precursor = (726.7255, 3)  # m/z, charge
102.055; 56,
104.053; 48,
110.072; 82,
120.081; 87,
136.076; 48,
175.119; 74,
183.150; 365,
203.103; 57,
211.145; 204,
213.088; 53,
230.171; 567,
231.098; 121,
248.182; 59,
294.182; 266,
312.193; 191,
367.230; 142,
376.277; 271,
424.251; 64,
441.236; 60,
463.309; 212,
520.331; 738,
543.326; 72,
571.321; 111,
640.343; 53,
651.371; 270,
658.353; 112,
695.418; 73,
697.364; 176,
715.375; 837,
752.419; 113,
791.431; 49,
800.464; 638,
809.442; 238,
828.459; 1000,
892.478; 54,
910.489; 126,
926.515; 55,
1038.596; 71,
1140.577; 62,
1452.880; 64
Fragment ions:
376.277: y1
463.309: y2
520.331: y3
651.371: y4
752.419: y5
809.442: y6
910.489: y7
1140.577: y9
367.230: b1
424.251: b2
571.321: b3
658.353: b4
715.375: b5
828.459: b6
1038.596: b8
791.431: y6-H2O
892.478: y7-H2O
640.343: b4-H2O
697.364: b5-H2O
543.326: a3
800.464: a6
183.150: internal IP-CO
203.103: internal TE-CO
211.145: internal IP
213.088: internal TE-H2O
231.098: internal TE
294.182: internal PIT-H2O
312.193: internal PIT
441.236: internal PITE
102.055: imm E
104.053: imm M
110.072: imm H
120.081: imm F
230.171: intact tag
Possible peptides:
1. [+229.1629]-HGFSGIPITETGTMGSK[+229.1629] - near certain
Modified residues: a TMT 6/10/11-plex tag on the N-terminus and a TMT 6/10/11-plex tag on K17
Formula: C90[13C]8H158N22[15N]2O29S
Calculated mass: 2177.1556 Da
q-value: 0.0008
Organism: Homo sapiens

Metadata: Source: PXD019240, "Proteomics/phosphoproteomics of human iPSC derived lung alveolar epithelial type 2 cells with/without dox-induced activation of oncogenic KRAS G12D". Sample: Homo sapiens. Experimental condition: strain: iPSC line with NKX2-1 GFP and SFTPC tdTomato reporters; material: iPSC-derived alveolar epithelial type 2 cells; genotype: doxycycline-inducible KRAS G12D in AAVS1; extract: whole proteome; tmt mix: doxycycline vs vehicle. Digestion enzyme: trypsin. Note that the instrument was Q Exactive HF-X. These are deconvoluted peaks, so an ion of higher charge, the precursor included, can appear at its 1+ m/z.